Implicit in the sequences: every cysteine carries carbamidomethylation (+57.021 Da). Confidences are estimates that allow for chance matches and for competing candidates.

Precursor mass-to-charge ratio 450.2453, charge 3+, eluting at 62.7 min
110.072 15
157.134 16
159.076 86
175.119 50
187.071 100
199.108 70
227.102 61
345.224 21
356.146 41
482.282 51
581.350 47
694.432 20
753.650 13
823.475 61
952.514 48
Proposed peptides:
  DALPEELVHAVR: 0.99
Molecular formula: C59H97N17O19
Precursor mass error: -0.4 ppm
Explained intensity: 96%
Measured neutral mass: 1347.714 Da
Order taken from the database: D1-A2, L3-P4, A10-V11
Labelled peaks:
| m/z | ion |
|---|---|
| 175.119 | y1 |
| 345.224 | y3 |
| 482.282 | y4 |
| 581.350 | y5 |
| 694.432 | y6 |
| 823.475 | y7 |
| 952.514 | y8 |
| 187.071 | b2 |
| 159.076 | a2 |
| 199.108 | internal PE-CO |
| 227.102 | internal PE |
| 356.146 | internal PEE |
| 110.072 | imm. H |

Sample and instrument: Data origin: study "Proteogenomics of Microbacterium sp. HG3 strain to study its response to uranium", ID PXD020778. The analysed material came from Microbacterium sp. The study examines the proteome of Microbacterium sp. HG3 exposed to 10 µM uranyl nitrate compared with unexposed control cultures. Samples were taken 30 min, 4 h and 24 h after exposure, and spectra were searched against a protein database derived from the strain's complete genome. Sample details: strain: HG3. The digest was prepared with trypsin. What were the spectra measured on? Q Exactive HF.